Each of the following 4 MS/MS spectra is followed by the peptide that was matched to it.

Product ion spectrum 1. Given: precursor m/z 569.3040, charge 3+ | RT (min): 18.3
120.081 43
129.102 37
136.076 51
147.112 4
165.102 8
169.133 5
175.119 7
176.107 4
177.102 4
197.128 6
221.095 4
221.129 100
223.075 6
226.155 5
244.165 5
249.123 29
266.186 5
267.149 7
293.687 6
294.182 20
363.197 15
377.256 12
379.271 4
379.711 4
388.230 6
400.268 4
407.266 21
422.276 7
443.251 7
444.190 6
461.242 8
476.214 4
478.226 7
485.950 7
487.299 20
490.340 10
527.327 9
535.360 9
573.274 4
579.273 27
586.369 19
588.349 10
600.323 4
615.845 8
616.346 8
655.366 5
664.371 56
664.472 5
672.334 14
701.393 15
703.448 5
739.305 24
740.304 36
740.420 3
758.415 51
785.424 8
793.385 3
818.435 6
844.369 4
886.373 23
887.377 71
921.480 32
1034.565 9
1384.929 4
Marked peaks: y1 at 147.112 | y2 at 244.165 | y3 at 400.268 | y4 at 487.299 | y5 at 586.369 | y5^2+ at 293.687 | y6 at 701.393 | y7 at 758.415 | y7^2+ at 379.711 | y8 at 921.480 | y8^2+ at 461.242 | y9 at 1034.565 | y11^2+ at 615.845 | y12^2+ at 664.371 | y12^3+ at 443.251 | y13^3+ at 485.950 | b4 at 476.214 | b5 at 573.274 | b6 at 672.334 | b7 at 785.424 | y1-H2O at 129.102 | y2-H2O at 226.155 | y12-H2O^2+ at 655.366 | a2 at 223.075 | internal-PPV at 294.182 | internal-PPVI at 407.266 | internal-VKPP at 422.276 | immonium Y at 136.076 | y11^2+ 13C at 616.346
Peptide matches:
* C(triox)VKPPVIYGDVSRPK [85%]
Elemental formula: C75H124N20O23S
Theoretical neutral mass: 1704.8869 Da
Error: +1.9 ppm
Cleavages seen: 13 of 14

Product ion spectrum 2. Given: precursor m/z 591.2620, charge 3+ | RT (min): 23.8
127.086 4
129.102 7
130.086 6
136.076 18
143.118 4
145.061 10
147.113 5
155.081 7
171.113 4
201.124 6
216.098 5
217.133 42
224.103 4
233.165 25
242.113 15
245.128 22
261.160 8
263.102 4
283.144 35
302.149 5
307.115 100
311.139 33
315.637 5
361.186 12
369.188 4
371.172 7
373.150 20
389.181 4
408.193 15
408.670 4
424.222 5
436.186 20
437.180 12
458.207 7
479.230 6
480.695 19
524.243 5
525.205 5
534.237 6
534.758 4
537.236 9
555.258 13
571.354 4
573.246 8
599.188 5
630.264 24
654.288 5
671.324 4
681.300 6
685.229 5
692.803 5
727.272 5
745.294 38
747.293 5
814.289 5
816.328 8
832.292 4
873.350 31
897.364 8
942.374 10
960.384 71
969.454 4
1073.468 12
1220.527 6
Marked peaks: y1 at 147.113 | y3 at 436.186 | y4 at 573.246 | y5 at 630.264 | y5^2+ at 315.637 | y6 at 745.294 | y6^2+ at 373.150 | y7 at 816.328 | y7^2+ at 408.670 | y8 at 873.350 | y8^2+ at 437.180 | y9 at 960.384 | y9^2+ at 480.695 | y10 at 1073.468 | y10^2+ at 537.236 | y11 at 1220.527 | b2 at 145.061 | b3 at 242.113 | b4 at 389.181 | y1-H2O at 129.102 | y1-NH3 at 130.086 | y9-H2O at 942.374 | b3-H2O at 224.103 | b4-H2O at 371.172 | b5-H2O at 534.237 | b6-H2O at 681.300 | a4 at 361.186 | internal-GP-CO at 127.086 | internal-GP at 155.081 | internal-IS at 201.124 | internal-SGA at 216.098 | internal-PF-CO at 217.133 | internal-FI-CO at 233.165 | internal-PF at 245.128 | internal-FI at 261.160 | internal-FY-CO at 283.144 | internal-GPF at 302.149 | internal-FY at 311.139 | internal-PFY at 408.193 | internal-YFI at 424.222 | internal-FYF at 458.207 | internal-PFYF at 555.258 | immonium Y at 136.076
Peptide matches:
* SGPFYFISGAN(deam)GHC(cam)EK [99%]
Elemental formula: C79H110N20O25S
Theoretical neutral mass: 1770.7672 Da
Error: -1.7 ppm
Cleavages seen: 13 of 15

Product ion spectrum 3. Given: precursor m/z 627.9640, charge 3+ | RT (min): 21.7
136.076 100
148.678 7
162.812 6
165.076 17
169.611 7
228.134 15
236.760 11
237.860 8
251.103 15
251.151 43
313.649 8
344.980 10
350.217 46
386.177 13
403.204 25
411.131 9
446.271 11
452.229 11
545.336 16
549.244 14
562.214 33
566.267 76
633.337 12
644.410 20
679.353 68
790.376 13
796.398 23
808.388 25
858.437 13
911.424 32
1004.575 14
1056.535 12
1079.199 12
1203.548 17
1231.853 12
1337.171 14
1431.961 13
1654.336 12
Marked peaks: y3 at 403.204 | y4 at 566.267 | y5 at 679.353 | y6 at 808.388 | b2 at 251.151 | b3 at 350.217 | b6 at 633.337 | b7 at 796.398 | b8 at 911.424 | b10 at 1203.548 | y3-NH3 at 386.177 | y4-NH3 at 549.244 | y6-H2O at 790.376 | internal-PEGYD at 562.214 | immonium Y at 136.076
Peptide matches:
* IHVPEGYDYELYNRN [99%]
Elemental formula: C85H120N22O27
Theoretical neutral mass: 1880.8693 Da
Error: +0.4 ppm
Cleavages seen: 9 of 14
Cleavage: one end was not made by the enzyme

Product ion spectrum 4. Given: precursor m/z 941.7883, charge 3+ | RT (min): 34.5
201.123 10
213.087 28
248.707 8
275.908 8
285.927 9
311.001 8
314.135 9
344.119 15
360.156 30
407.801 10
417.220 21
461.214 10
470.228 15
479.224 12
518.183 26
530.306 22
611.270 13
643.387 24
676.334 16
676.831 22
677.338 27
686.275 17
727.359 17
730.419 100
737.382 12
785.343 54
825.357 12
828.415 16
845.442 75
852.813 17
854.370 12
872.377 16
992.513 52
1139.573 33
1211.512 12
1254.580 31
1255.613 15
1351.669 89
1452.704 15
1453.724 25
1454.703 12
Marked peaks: y3 at 417.220 | y4 at 530.306 | y5 at 643.387 | y6 at 730.419 | y7 at 845.442 | y8 at 992.513 | y9 at 1139.573 | y11 at 1351.669 | y11^2+ at 676.334 | y12 at 1452.704 | b7 at 518.183 | b9 at 686.275 | b10 at 785.343 | b11 at 872.377 | y7-NH3 at 828.415 | b11-H2O at 854.370 | b15-H2O at 1254.580 | internal-SL at 201.123 | internal-DP at 213.087 | internal-TPD at 314.135 | internal-PDF at 360.156 | y11^2+ 13C at 676.831 | y11^2+ 13C2 at 677.338
Peptide matches:
* SSGGGGDPAVSLEGTVTPDFFN(deam)SILNQR [90%]
Elemental formula: C121H187N33O45
Theoretical neutral mass: 2822.3359 Da
Error: +2.5 ppm
Cleavages seen: 13 of 27

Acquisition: The study sought Arabidopsis apoplastic proteases that cleave bacterial flagellin at the C-terminus of the flg22 epitope. Proteins secreted into submerged culture medium were separated by native two-dimensional electrophoresis, active gel pieces were found with a fluorescence-quenching substrate and identified by in-gel digestion proteomics. Flagellin digests made with medium from wild-type and subtilase mutant plants were compared, and the leaf apoplast proteome was compared with the submerged culture medium proteome. Digestion enzyme: trypsin. Fragmentation: HCD; instrument: Q Exactive.